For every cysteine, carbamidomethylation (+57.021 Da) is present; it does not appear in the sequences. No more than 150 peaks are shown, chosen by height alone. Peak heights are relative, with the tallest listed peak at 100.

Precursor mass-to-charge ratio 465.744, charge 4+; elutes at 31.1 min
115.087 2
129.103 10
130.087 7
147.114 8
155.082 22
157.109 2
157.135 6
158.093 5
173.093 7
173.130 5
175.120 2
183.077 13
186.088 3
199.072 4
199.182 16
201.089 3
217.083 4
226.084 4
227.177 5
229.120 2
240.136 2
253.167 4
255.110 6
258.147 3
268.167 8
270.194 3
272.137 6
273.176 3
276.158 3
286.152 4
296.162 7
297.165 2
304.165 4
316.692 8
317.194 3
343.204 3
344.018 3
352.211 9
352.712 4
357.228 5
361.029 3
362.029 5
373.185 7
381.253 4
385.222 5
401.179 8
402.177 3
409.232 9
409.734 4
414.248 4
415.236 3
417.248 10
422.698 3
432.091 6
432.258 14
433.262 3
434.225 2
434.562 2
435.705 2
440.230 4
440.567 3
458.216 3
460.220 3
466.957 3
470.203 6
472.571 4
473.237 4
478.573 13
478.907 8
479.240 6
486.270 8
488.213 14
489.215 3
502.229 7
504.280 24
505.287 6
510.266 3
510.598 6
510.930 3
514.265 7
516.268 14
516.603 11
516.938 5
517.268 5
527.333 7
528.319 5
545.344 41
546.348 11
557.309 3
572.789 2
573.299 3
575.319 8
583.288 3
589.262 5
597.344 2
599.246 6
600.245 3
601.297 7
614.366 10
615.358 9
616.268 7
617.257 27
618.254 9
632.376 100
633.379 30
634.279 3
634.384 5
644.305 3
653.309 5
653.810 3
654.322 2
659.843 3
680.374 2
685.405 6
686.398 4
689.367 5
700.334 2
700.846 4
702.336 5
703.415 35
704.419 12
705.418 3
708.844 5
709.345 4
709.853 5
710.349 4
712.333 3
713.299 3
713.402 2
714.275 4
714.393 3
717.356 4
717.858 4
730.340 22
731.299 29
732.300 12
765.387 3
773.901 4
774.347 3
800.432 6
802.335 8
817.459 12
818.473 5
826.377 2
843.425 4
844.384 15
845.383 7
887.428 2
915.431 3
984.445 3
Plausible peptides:
1. EALLDRESENASLREK: 99%
Modifications: none
Elemental formula: C76H130N24O30
Matched intensity: 59%
Bond coverage: 11 of 15
Source protein: Leucine-rich repeat-containing protein 45 (LRRC45, Q96CN5)
Protein positions: 613-628
Neutral mass: 1858.947 Da
Matched peaks: y1-H2O = 129.10 | y1-NH3 = 130.09 | y1 = 147.11 | internal NA-CO = 158.09 | a2 = 173.09 | b2-H2O = 183.08 | internal NA = 186.09 | internal ES-H2O = 199.07 | internal LL-CO = 199.18 | b2 = 201.09 | internal ES = 217.08 | internal LL = 227.18 | internal LD = 229.12 | y2-H2O = 258.15 | internal LR = 270.19 | internal DR = 272.14 | y4²⁺ = 273.18 | y2 = 276.16 | internal RE = 286.15 | b3-H2O = 296.16 | b3-H2O iso1 = 297.17 | y5²⁺ = 316.69 | y5²⁺ iso1 = 317.19 | y6-H2O²⁺ = 343.20 | y6²⁺ = 352.21 | y6²⁺ iso1 = 352.71 | internal SLR = 357.23 | internal RES = 373.19 | internal LDR = 385.22 | internal DRE = 401.18 | y7²⁺ = 409.23 | y7²⁺ iso1 = 409.73 | y3-H2O = 414.25 | y3-NH3 = 415.24 | y3 = 432.26 | y3 iso1 = 433.26 | y11³⁺ = 440.23 | y11³⁺ iso1 = 440.57 | y12³⁺ = 478.57 | y12³⁺ iso1 = 478.91 | y12³⁺ iso2 = 479.24 | internal SLRE = 486.27 | internal DRES = 488.21 | internal DRES iso1 = 489.22 | internal RESE = 502.23 | internal LDRE = 514.27 | y13³⁺ = 516.27 | y13³⁺ iso1 = 516.60 | y13³⁺ iso2 = 516.94 | y13³⁺ iso3 = 517.27 | y4-H2O = 527.33 | y4-NH3 = 528.32 | y4 = 545.34 | y4 iso1 = 546.35 | y10-H2O²⁺ = 572.79 | y5-H2O = 614.37 | y5 = 632.38 | y5 iso1 = 633.38 | y5 iso2 = 634.38 | y11²⁺ = 659.84 | b6-H2O = 680.37 | y6-H2O = 685.41 | y6 = 703.42 | y6 iso1 = 704.42 | y6 iso2 = 705.42 | y12-NH3²⁺ = 708.84 | y12-NH3²⁺ iso1 = 709.35 | y12²⁺ = 717.36 | y12²⁺ iso1 = 717.86 | y13-NH3²⁺ = 765.39 | y13²⁺ = 773.90 | y7-NH3 = 800.43 | y7 = 817.46

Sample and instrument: The sample was obtained from Homo sapiens. Cleaved with trypsin. The spectra were recorded with HCD fragmentation.